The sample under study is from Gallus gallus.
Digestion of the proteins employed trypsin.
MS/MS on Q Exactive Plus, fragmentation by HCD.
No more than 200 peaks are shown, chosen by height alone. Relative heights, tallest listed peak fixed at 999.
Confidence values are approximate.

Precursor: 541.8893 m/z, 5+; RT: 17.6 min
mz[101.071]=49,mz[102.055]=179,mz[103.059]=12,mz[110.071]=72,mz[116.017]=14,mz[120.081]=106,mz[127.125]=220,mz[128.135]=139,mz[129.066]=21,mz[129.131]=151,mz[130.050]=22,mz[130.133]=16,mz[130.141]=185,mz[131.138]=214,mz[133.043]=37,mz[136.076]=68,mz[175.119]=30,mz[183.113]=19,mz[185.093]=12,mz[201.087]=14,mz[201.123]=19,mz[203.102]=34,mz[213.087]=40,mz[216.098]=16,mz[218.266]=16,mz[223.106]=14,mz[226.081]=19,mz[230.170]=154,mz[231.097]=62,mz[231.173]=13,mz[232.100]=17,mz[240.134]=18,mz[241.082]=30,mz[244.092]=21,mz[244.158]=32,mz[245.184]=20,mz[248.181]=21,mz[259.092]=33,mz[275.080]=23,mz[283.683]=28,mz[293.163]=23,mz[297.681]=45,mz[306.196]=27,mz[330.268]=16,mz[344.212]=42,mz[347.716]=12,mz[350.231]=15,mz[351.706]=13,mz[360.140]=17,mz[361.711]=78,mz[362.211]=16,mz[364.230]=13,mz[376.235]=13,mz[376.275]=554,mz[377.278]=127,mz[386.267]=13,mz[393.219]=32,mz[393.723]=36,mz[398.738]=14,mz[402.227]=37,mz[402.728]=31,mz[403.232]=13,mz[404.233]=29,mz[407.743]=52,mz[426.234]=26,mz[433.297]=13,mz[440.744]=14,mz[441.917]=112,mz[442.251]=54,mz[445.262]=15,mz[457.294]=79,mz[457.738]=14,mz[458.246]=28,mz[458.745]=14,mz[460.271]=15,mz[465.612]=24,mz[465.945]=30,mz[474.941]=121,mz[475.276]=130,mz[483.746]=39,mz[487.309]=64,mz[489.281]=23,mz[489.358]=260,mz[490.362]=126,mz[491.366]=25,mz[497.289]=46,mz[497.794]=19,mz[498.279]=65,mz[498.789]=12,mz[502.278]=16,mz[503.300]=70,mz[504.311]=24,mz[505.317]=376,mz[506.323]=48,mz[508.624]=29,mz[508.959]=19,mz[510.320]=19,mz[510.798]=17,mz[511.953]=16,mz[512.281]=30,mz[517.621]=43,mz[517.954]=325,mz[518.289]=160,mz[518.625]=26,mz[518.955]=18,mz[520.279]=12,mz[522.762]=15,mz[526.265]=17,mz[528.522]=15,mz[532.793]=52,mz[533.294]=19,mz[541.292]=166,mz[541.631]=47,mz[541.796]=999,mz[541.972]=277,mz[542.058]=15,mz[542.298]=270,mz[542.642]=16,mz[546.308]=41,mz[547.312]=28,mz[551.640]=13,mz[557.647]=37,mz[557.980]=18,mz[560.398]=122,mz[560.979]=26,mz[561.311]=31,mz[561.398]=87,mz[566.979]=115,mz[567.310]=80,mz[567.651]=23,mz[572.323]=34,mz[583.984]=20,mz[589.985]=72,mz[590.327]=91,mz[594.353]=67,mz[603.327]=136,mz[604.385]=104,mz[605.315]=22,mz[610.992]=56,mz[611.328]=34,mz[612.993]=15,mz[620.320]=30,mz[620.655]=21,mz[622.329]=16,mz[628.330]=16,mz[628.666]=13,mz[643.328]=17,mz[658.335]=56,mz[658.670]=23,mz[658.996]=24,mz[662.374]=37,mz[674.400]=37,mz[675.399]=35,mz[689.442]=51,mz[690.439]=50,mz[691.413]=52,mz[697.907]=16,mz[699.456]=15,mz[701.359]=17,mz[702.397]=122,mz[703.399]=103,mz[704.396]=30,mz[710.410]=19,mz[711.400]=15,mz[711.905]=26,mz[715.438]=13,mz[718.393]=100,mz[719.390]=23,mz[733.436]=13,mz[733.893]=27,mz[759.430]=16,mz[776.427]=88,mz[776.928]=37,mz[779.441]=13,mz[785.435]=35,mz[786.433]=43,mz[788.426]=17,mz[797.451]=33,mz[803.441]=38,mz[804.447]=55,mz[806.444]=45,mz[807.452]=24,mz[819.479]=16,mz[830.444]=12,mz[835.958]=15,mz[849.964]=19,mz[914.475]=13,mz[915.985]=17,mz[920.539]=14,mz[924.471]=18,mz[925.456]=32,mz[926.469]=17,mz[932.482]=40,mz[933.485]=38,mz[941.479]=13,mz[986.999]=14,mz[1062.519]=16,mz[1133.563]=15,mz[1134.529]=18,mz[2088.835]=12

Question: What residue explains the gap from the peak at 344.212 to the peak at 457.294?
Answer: For a gap of 113.082, the match is leucine or isoleucine (L/I), with residue mass 113.084.

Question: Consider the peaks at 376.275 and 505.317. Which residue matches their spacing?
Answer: Taking the difference yields 129.042, in agreement with glutamate (E), residue mass 129.043.

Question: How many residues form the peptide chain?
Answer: 16 residues.

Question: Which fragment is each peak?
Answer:
- y1, 376.275
- y2, 505.317
- y3, 604.385
- y4, 733.436
- b1, 344.212
- b2, 457.294
- b3, 594.353
- b3^2, 297.681
- b4^2, 361.711
- b5^2, 426.234
- b6^2, 483.746
- b7^2, 662.374
- b7^3, 441.917
- b8^2, 711.905
- b8^3, 474.941
- b9^2, 776.427
- b9^3, 517.954
- b10^2, 849.964
- b10^3, 566.979
- b11^3, 620.320
- b12^2, 986.999
- b12^3, 658.335
- y2-H2O, 487.309
- y2-H2O^2, 244.158
- y5-NH3, 830.444
- int. NE-CO, 216.098
- int. NE-H2O, 226.081
- int. NE, 244.092
- int. C(+57.02)N, 275.080
- immonium Q, 101.071
- immonium E, 102.055
- immonium H, 110.071
- immonium F, 120.081
- immonium C(cam), 133.043
- intact tag, 230.170
- reporter ion, 127.125
- reporter ion, 128.135
- reporter ion, 129.131
- reporter ion, 130.133
- reporter ion, 130.141
- reporter ion, 131.138
- immonium E iso1, 103.059
- intact tag iso1, 231.173
- b4^2 iso1, 362.211
- y1 iso1, 377.278
- b7^3 iso1, 442.251
- b8^3 iso1, 475.276
- y2 iso1, 506.323
- b9^3 iso1, 518.289
- b9^3 iso2, 518.625
- b9^3 iso3, 518.955
- b10^3 iso1, 567.310
- b11^3 iso1, 620.655
- b12^3 iso1, 658.670
- b9^2 iso1, 776.928

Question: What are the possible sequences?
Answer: (+229.16)-NIHQEDK(+229.16)VEFC(+57.02)NEVEK(+229.16) - confident, 99%
Probably mixed in: (+229.16)-NTTGVTEEALK(+229.16) [z=3] - b2 445.262, y2 489.358, b3 546.308, y3 560.398, b4 603.327, y4 689.442, b5 702.397, b6 803.441, b7 932.482